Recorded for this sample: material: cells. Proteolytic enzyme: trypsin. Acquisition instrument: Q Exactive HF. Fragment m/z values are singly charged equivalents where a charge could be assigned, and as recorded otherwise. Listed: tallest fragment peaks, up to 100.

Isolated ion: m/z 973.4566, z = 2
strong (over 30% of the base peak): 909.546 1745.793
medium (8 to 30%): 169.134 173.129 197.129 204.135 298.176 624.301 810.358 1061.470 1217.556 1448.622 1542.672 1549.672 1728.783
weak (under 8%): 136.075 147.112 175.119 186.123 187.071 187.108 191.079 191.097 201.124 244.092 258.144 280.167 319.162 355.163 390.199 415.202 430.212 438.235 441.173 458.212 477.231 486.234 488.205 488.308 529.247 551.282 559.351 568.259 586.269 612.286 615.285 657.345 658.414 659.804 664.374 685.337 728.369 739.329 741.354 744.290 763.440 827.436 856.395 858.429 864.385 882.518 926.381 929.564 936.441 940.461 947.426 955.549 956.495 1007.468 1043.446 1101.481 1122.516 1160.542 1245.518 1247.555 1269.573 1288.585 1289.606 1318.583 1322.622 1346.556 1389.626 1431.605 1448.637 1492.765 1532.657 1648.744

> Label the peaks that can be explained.
y(1) (147.112), internal-VP-CO (169.134), a(2) (173.129), y(2)-H2O (186.123), internal-AD (187.071), y(2)-NH3 (187.108), internal-VP (197.129), b(2) (201.124), y(2) (204.135), internal-ADG (244.092), b(3)-H2O (280.167), b(3) (298.176), y(3) (319.162), y(4) (390.199), y(5) (477.231), internal-PVTC[Carbamidomethyl]A (529.247), internal-PVTC[Carbamidomethyl]AG (586.269), y(6) (624.301), y(7) (739.329), y(8) (810.358), y(17)-H2O²⁺ (864.385), y(9) (947.426), y(10)-H2O (1043.446), y(10) (1061.470), y(11) (1160.542), y(12) (1217.556), y(13) (1288.585), b(13) (1322.622), y(14)-NH3 (1431.605), y(14) (1448.622), y(15)-NH3 (1532.657), y(15) (1549.672), y(16) (1648.744), y(17)-NH3 (1728.783), y(17) (1745.793)

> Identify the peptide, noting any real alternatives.
TVPVTC[Carbamidomethyl]AGVNHADFSADGK (0.99)